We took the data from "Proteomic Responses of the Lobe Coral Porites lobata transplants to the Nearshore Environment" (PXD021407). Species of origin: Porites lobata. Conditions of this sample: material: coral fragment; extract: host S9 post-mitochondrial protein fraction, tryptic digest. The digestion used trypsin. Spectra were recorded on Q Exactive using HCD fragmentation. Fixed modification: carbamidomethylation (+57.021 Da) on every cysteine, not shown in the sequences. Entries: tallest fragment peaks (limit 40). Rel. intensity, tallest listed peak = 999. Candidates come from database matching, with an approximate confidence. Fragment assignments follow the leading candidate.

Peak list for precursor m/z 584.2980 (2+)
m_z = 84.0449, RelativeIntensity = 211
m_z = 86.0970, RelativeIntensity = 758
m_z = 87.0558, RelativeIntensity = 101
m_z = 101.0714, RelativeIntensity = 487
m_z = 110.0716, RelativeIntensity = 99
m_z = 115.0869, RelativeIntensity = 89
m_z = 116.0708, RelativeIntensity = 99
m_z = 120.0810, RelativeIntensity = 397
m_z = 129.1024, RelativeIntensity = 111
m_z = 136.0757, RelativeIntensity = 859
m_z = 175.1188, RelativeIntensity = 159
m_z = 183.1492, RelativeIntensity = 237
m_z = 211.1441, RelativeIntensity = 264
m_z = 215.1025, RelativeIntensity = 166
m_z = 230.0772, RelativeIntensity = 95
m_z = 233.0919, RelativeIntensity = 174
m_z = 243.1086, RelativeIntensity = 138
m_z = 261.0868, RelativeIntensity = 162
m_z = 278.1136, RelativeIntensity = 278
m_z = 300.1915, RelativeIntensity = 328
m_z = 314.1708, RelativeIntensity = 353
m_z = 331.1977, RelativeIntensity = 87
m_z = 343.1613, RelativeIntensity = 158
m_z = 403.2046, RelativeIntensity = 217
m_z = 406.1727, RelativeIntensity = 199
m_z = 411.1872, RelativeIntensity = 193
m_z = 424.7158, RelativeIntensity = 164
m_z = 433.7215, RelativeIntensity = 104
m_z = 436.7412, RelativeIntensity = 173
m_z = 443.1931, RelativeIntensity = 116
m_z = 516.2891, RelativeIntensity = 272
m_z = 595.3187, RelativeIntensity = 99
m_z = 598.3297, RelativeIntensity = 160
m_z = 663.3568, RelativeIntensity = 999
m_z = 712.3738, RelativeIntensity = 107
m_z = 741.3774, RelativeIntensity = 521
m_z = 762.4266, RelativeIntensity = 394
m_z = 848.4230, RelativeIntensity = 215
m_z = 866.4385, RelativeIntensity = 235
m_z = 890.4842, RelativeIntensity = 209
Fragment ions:
y1 +R	175.1188
y3 +NN	403.2046
y4 +I	516.2891
y5 +F	663.3568
y6 +V	762.4266
y7 +Q	890.4842
b2 +YN	278.1136
b3 +Q	406.1727
b2-NH3	261.0868
internal NQ	243.1086
immonium Q-NH3	84.0449
immonium L/I	86.0970
immonium N	87.0558
immonium Q	101.0714
immonium F	120.0810
immonium Y	136.0757
Peptide candidates:
1. YNQVFINNR: confident
Modified residues: none
Matched intensity: 57%
Cleavages seen: 6 of 8
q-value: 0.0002
Precursor neutral mass: 1166.581 Da